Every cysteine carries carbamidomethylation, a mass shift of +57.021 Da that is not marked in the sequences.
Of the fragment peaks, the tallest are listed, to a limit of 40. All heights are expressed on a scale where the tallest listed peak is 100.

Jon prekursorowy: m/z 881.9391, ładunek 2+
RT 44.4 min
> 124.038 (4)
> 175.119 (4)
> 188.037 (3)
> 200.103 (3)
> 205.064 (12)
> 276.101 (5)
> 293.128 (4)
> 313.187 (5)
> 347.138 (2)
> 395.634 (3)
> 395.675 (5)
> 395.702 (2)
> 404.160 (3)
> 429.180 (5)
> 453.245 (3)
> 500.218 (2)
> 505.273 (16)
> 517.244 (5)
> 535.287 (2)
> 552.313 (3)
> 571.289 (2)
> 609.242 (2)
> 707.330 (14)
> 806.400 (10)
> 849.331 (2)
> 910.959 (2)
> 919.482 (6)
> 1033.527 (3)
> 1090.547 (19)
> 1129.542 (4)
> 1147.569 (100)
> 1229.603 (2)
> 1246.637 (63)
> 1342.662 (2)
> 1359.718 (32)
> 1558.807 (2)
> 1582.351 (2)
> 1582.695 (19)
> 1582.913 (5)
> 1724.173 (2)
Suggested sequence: GM[Oxidation]AQLVGGNLVSDQTTR (prob. 0.99)
Calculated mass: 1761.8679 Da
Error: -2.4 ppm
Intensity explained: 82%
Cleavages seen: 12 of 16
Protein match: Putative atlastin (G4VPP5)
Location: 508-524
Organism: Schistosoma mansoni
Identified fragments: {"y1": 175.119, "y4": 505.273, "y6": 707.330, "y7": 806.400, "y8": 919.482, "y9": 1033.527, "y10": 1090.547, "y11": 1147.569, "y12": 1246.637, "y13": 1359.718, "y15": 1558.807, "b2": 205.064, "b3": 276.101, "b4": 404.160, "b5": 517.244, "y12-17": 1229.603, "b5-64": 453.245, "b5-17": 500.218, "b6-64": 552.313, "internal AQ": 200.103, "internal AQL": 313.187, "internal M[Oxidation]AQ": 347.138}

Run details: The sample derives from Schistosoma mansoni. Recorded for this sample: material: esophageal fragment of adult worm; time: adult, 45 days after mouse infection. enzyme=trypsin. Acquired on Q Exactive HF.